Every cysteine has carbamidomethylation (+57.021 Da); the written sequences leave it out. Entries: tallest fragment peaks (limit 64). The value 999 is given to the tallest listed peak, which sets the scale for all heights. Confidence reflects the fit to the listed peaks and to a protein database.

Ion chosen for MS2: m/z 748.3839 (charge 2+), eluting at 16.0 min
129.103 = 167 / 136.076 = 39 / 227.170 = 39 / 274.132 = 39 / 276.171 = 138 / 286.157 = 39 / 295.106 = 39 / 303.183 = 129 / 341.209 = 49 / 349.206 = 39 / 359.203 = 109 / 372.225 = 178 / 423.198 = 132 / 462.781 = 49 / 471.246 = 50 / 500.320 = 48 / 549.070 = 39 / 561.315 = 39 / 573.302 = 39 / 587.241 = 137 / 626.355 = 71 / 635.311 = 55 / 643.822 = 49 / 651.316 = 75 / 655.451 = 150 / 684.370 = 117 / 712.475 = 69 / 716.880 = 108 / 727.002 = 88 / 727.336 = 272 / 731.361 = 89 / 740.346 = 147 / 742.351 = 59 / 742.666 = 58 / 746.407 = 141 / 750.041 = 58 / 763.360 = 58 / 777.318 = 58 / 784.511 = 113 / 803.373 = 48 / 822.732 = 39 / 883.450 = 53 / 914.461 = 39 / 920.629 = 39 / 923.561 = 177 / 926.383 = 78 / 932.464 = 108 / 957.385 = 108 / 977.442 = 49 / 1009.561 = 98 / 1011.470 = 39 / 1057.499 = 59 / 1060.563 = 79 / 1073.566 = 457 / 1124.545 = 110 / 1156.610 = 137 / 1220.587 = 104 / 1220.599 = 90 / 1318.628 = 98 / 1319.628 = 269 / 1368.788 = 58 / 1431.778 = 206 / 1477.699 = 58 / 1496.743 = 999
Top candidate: FKM(+15.99)PEM(+15.99)SIKPQK [0.90]
Modifications: oxidation on M3 and oxidation on M6 | Monoisotopic mass: 1494.7575 Da | Error: -2.8 ppm | Intensity explained: 20% | Bond coverage: 4 of 11 | Neutral mass: 1494.753 Da
Assigned peaks:
ion	m/z
y9+	1073.566
y3+	372.225
y1-H2O+	129.103
b2+	276.171
y10-CH4SO+	1156.610
b9+	1124.545
y9-CH4SO+	1009.561
y10+	1220.599
y4+	500.320

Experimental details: Organisms in this study: Homo sapiens and Trypanosoma cruzi cruzi. The study develops an affinity chromatography protocol to deplete glycoproteins, albumin and immunoglobulins from mucinous pseudomyxoma peritonei tumours so that their proteome can be measured. Soft and hard mucin samples from low- and high-grade tumours were compared with control appendix and normal colon tissue by SWATH label-free quantification. Enzymatic digestion was performed using trypsin. The instrument was TripleTOF 6600.